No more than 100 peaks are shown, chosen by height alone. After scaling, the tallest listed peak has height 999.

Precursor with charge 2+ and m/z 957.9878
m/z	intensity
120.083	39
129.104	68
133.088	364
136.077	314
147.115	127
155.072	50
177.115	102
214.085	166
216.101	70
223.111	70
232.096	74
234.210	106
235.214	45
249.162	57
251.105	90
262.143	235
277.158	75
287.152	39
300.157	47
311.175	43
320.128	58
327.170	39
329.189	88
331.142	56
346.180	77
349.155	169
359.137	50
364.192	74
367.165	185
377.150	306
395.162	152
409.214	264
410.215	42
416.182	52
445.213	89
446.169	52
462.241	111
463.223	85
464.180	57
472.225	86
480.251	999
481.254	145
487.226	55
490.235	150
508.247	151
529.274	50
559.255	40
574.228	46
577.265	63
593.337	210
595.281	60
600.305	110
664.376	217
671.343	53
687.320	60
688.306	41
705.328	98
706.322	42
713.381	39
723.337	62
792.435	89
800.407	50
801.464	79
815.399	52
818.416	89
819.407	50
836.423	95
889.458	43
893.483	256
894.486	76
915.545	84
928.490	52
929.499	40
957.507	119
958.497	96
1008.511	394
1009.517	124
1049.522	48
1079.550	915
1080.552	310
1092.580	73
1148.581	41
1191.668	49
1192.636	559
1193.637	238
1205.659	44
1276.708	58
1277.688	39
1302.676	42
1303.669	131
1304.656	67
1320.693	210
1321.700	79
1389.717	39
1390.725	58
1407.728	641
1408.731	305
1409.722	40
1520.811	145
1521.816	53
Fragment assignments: 147.115 y1 +K, 262.143 y2 +D, 409.214 y3 +F, 480.251 y4 +A, 593.337 y5 +I, 664.376 y6 +A, 792.435 y7 +Q, 893.483 y8 +T, 1008.511 y9 +D, 1079.550 y10 +A, 1192.636 y11 +L, 1320.693 y12 +Q, 1407.728 y13 +S, 1520.811 y14 +L, 232.096 b3 +GSS, 395.162 b4 +Y, 508.247 b5 +L, 595.281 b6 +S, 723.337 b7 +Q, 836.423 b8 +L, 129.104 y1-H2O, 462.241 y4-H2O, 463.223 y4-NH3, 1302.676 y12-H2O, 1303.669 y12-NH3, 1389.717 y13-H2O, 214.085 b3-H2O, 377.150 b4-H2O, 490.235 b5-H2O, 577.265 b6-H2O, 705.328 b7-H2O, 818.416 b8-H2O, 889.458 b9-H2O, 367.165 a4, 216.101 internal SQ, 223.111 internal SY-CO, 249.162 internal YL-CO, 251.105 internal SY, 277.158 internal YL, 300.157 internal LAD, 311.175 internal LSQ-H2O, 329.189 internal LSQ, 346.180 internal SYL-H2O, 364.192 internal SYL, 416.182 internal ADTQ, 120.083 imm(F), 136.077 imm(Y), 410.215 y3 iso1, 481.254 y4 iso1, 894.486 y8 iso1, 1009.517 y9 iso1, 1080.552 y10 iso1, 1193.637 y11 iso1, 1321.700 y12 iso1, 1390.725 y13-H2O iso1, 1408.731 y13 iso1, 1521.816 y14 iso1
Rank 1: GSSYLSQLADTQAIAFDK
How sure: very high
PTMs: none
Precursor mass error: +12.5 ppm
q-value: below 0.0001
Precursor neutral mass: 1913.961 Da

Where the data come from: The sample: material: bacterial cells; medium: meat simulation medium; time: exponential growth phase. The digesting enzyme was trypsin. The mass spectrometer used was Q Exactive HF-X, with HCD as the fragmentation method.